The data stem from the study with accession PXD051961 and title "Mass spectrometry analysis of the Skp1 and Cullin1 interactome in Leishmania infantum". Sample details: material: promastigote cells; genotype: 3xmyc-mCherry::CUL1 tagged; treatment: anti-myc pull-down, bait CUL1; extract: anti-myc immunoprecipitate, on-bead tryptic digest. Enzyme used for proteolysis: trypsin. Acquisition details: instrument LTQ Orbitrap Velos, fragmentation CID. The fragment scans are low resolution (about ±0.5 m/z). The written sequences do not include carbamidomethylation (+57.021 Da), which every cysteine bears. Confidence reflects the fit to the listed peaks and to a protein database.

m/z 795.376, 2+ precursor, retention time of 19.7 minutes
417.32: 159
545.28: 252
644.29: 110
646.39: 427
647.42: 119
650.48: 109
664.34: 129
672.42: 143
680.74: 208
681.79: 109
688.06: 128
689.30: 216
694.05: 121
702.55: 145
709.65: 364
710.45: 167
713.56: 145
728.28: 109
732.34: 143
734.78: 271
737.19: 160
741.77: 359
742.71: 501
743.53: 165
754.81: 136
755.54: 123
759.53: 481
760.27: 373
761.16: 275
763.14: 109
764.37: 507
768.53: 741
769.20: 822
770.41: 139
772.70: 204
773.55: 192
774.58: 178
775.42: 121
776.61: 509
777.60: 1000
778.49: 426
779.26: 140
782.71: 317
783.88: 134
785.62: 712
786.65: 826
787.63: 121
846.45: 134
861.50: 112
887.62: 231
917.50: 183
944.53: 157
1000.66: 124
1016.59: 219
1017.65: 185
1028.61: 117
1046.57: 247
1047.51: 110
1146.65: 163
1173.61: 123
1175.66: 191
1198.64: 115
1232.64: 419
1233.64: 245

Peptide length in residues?
A total of 14 residues.

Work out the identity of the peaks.
y_3 +LER at 417.32, y_4 +Q at 545.28, y_5 +T at 646.39, y_6 +L at 759.53, y_7 +Q at 887.62, y_8 +E at 1016.59, y_10 +SE at 1232.64, b_9 at 944.53, b_11 +TQ at 1173.61, prec-H2O++ at 786.65, y_5 isotope at 647.42, y_10 isotope at 1233.64

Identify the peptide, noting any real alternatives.
NDGASEEQLTQLER
Match confidence: 0.99

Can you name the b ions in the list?
b9 and b11.